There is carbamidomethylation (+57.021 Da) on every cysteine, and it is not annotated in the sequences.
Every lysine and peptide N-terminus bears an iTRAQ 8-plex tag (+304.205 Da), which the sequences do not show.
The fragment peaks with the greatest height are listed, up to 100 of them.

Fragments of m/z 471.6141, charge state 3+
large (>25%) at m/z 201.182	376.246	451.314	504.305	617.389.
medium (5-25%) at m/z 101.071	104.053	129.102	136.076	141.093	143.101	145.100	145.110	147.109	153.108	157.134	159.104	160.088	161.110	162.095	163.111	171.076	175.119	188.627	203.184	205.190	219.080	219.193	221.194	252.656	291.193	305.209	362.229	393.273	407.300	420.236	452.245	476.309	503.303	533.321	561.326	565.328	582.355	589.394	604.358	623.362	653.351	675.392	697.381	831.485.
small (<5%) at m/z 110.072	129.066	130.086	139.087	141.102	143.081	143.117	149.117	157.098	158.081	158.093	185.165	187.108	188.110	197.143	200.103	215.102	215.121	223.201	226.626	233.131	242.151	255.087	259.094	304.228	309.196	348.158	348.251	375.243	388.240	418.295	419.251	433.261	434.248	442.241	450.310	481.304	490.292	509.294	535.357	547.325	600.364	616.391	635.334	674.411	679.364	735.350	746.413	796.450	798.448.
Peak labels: y(1) 451.31; y(2) 582.36; y(3) 697.38; y(4) 796.45; b(1) 376.25; b(2) 504.31; b(3) 617.39; b(5) 831.49; y(2)-NH3 565.33; b(3)-NH3 600.36; a(1) 348.25; a(2) 476.31; a(3) 589.39; immonium Q 101.07; immonium M 104.05; whole tag 305.21
Candidates:
1. AQLVDMK - secure
Theoretical neutral mass: 1411.8318 Da
Intensity explained: 40%
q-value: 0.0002
Organism: Homo sapiens
Precursor neutral mass: 1411.820 Da
Order not shown by the fragments: none

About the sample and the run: Sample organism: Homo sapiens. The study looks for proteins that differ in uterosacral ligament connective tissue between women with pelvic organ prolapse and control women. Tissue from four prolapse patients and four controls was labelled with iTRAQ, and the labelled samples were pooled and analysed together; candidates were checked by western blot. Sample conditions: material: uterosacral ligament connective tissue. Digestion: trypsin. What were the spectra measured on? Q Exactive.